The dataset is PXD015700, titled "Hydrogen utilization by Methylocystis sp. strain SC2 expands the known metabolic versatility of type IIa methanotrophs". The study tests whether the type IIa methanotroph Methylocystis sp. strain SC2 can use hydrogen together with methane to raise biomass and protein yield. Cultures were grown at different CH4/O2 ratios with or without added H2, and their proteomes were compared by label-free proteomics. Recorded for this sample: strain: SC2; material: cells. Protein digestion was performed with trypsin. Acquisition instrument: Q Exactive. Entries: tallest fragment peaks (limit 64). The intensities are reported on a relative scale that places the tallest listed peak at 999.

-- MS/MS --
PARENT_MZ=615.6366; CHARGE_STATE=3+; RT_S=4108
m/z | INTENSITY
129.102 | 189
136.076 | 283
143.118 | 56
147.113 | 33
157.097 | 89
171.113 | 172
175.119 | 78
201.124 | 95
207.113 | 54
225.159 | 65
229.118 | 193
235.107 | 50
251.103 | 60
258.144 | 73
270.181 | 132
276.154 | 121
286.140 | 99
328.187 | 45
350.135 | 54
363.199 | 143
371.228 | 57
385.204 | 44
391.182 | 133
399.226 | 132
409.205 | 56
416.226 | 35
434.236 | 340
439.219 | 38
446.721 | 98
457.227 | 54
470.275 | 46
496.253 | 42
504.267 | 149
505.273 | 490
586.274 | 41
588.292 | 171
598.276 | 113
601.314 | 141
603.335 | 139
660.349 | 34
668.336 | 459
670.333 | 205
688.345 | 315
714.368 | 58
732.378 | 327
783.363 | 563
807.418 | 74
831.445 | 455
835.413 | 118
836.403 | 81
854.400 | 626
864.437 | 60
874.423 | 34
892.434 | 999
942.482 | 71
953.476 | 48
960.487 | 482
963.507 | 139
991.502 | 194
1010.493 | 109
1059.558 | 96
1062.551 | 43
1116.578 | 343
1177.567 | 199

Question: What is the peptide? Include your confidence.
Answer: RLEAMSFGVADYAASTR (almost certain)

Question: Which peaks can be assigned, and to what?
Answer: y(1) 175.119 | y(3) 363.199 | y(4) 434.236 | y(5) 505.273 | y(6) 668.336 | y(7) 783.363 | y(8) 854.400 | y(9) 953.476 | y(10) 1010.493 | b(4) 470.275 | b(5) 601.314 | b(6) 688.345 | b(7) 835.413 | b(8) 892.434 | b(8)^2 446.721 | b(9) 991.502 | b(9)^2 496.253 | b(11) 1177.567 | y(4)-18 416.226 | b(6)-18 670.333 | b(7)-18^2 409.205 | b(8)-18 874.423 | a(6) 660.349 | a(7) 807.418 | a(8) 864.437 | a(9) 963.507 | int GV-28 129.102 | int GV 157.097 | int SF-28 207.113 | int SF 235.107 | int VAD 286.140 | int ADY 350.135 | imm(Y) 136.076
Probable second peptide in the scan: LGVEVEVLDEK [z=2] - y(1) 147.113 | b(2) 171.113 | b(3) 270.181 | y(2) 276.154 | y(3) 391.182 | b(4) 399.226 | y(4) 504.267 | y(5) 603.335 | y(6) 732.378 | y(7) 831.445 | y(8) 960.487 | y(9) 1059.558 | y(10) 1116.578